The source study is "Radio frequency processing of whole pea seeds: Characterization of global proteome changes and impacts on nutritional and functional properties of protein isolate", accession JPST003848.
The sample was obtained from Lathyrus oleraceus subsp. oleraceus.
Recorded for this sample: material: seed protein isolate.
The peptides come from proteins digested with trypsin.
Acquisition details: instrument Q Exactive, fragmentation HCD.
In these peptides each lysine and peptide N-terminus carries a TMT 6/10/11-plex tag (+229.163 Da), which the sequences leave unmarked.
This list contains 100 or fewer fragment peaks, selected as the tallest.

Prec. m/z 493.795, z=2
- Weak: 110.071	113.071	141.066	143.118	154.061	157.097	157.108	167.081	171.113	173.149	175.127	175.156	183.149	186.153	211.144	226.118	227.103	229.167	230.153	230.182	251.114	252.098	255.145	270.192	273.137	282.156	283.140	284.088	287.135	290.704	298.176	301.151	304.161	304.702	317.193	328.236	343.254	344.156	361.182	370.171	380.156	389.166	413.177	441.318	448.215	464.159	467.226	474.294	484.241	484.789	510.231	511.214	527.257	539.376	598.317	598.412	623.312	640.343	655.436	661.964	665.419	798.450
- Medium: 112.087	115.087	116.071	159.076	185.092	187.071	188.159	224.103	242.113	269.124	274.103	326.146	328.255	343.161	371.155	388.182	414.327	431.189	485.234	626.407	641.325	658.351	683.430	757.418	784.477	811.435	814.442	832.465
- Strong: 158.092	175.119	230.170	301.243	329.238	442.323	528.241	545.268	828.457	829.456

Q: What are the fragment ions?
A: 112.087 (imm R-NH3), 157.097 (internal PS-CO), 157.108 (y1-H2O), 158.092 (y1-NH3), 159.076 (internal GE-CO), 167.081 (internal PS-H2O), 175.119 (y1), 183.149 (internal LP-CO), 185.092 (internal PS), 187.071 (internal GE), 211.144 (internal LP), 224.103 (internal PSG-H2O), 230.170 (intact tag), 242.113 (internal PSG), 273.137 (y5 2+), 274.103 (internal SGE), 287.135 (y2-NH3), 298.176 (internal LPS), 301.243 (a1), 304.161 (y2), 329.238 (b1), 344.156 (y3-NH3), 361.182 (y3), 371.155 (internal PSGE), 414.327 (a2), 431.189 (y4-NH3), 442.323 (b2), 448.215 (y4), 484.789 (precursor-H2O 2+), 527.257 (y5-H2O), 528.241 (y5-NH3), 539.376 (b3), 545.268 (y5), 598.412 (a4), 626.407 (b4), 640.343 (y6-H2O), 641.325 (y6-NH3), 655.436 (a5), 658.351 (y6), 665.419 (b5-H2O), 683.430 (b5)

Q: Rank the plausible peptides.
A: VLPSGER
How sure: 99%